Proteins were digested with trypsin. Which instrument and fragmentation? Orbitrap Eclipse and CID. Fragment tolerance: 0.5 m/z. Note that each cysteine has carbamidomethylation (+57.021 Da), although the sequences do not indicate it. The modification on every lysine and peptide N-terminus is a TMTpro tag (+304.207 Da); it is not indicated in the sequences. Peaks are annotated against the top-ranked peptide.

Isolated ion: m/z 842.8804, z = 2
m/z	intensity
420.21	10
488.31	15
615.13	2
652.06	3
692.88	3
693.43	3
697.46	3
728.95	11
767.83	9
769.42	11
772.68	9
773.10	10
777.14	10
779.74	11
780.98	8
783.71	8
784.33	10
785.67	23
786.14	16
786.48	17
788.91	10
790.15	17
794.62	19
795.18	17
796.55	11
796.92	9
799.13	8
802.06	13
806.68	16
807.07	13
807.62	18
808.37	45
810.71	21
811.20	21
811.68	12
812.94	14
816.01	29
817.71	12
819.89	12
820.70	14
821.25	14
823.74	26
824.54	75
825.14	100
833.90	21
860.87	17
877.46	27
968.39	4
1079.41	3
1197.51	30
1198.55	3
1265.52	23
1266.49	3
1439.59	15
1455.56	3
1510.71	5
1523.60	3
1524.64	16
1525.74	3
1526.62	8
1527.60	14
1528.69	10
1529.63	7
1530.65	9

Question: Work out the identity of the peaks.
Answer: 488.31 y4 | 877.46 y8 | 1079.41 y10 | 1265.52 y11 | 420.21 b1 | 693.43 b3 | 808.37 b4 | 968.39 b5 | 1197.51 b8 | 1439.59 b10 | 1510.71 b11 | 833.90 parent-H2O(2+) | 1198.55 b8 13C | 1266.49 y11 13C

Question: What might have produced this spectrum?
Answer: {"DWSDCGGDLEAR": 0.99}

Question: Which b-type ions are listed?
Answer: b1, b3, b4, b5, b8, b10 and b11.